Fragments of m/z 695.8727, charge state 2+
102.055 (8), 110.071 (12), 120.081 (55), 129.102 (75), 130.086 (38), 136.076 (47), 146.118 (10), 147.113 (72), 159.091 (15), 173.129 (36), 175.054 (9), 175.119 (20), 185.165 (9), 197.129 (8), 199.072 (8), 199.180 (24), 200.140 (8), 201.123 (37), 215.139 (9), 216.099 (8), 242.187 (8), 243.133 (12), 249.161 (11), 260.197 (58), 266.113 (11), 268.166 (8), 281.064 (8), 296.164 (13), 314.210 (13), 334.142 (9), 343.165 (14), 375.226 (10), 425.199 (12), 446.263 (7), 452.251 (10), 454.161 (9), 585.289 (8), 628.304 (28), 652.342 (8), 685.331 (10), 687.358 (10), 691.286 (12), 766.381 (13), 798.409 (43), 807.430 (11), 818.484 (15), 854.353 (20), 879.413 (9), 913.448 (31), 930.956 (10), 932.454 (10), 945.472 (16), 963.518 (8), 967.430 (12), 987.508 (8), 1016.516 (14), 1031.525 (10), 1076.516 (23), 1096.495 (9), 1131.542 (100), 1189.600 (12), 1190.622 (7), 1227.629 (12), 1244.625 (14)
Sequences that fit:
1. RADLGDGLFADIK - 99%
Modified residues: none
Molecular formula: C61H99N17O20
Calculated monoisotopic mass: 1389.7252 Da
Precursor mass error: +4.0 ppm
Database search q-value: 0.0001
Precursor neutral mass: 1389.731 Da
Order not shown by the fragments: R1-D6
Peak labels: 147.113 -> y1, 260.197 -> y2, 375.226 -> y3, 446.263 -> y4, 628.304 -> b6, 685.331 -> b7, 343.165 -> b7^2, 798.409 -> b8, 945.472 -> b9, 1016.516 -> b10, 1131.542 -> b11, 1244.625 -> b12, 129.102 -> y1-H2O, 130.086 -> y1-NH3, 242.187 -> y2-H2O, 687.358 -> p-NH3^2, 334.142 -> internal-FAD, 120.081 -> immonium F

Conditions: Species sampled: Maribacter sp. MAR_2009_72. Protease for the digest: trypsin. The fragmentation method was HCD, and the measurements were made on Q Exactive HF.